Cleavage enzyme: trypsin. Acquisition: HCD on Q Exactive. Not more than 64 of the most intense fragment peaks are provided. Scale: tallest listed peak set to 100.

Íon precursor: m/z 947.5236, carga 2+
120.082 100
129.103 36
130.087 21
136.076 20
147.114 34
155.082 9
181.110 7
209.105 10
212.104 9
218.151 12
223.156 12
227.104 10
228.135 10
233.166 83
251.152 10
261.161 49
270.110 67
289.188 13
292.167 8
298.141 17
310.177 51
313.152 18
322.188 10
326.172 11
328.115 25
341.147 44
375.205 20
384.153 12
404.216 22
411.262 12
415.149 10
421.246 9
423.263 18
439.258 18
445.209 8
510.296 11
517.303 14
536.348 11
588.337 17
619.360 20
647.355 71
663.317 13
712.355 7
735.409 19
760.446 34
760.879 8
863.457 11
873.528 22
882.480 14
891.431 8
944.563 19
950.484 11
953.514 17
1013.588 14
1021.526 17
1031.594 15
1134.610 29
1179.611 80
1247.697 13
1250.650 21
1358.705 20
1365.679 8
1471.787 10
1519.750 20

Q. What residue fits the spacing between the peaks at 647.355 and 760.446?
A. Here the gap is 113.091, a match for leucine or isoleucine (L/I) with its residue mass of 113.084.

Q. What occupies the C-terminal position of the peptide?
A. K, lysine.

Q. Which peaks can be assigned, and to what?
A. y1 +K at 147.11, y2 +Y at 310.18, y3 +I at 423.26, y4 +I at 536.35, y7 +PDD at 863.46, y8 +S at 950.48, y9 +A at 1021.53, y10 +I at 1134.61, y11 +I at 1247.70, b3 +(pyro)-QIT at 326.17, b4 +I at 439.26, b5 +A at 510.30, b6 +H at 647.36, b7 +I at 760.45, b8 +I at 873.53, b9 +A at 944.56, b10 +S at 1031.59, b13 +PDD at 1358.71, b14 +I at 1471.79, y1-H2O at 129.10, y1-NH3 at 130.09, y2-H2O at 292.17, b4-H2O at 421.25, b10-H2O at 1013.59, a4 at 411.26, a6 at 619.36, IAH internal at 322.19, PDD internal at 328.12, SPDD internal at 415.15, Imm-Y at 136.08

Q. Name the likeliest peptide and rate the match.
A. (pyro)-QITIAHIIASPDDIIYK 0.99

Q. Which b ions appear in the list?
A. b3, b4, b5, b6, b7, b8, b9, b10, b13 and b14.

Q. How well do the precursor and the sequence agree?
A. Against the calculated m/z of 947.5197, the error is +4.2 ppm.

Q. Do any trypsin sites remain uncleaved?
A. Missed cleavages: none.

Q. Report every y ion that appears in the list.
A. y1, y2, y3, y4, y7, y8, y9, y10 and y11.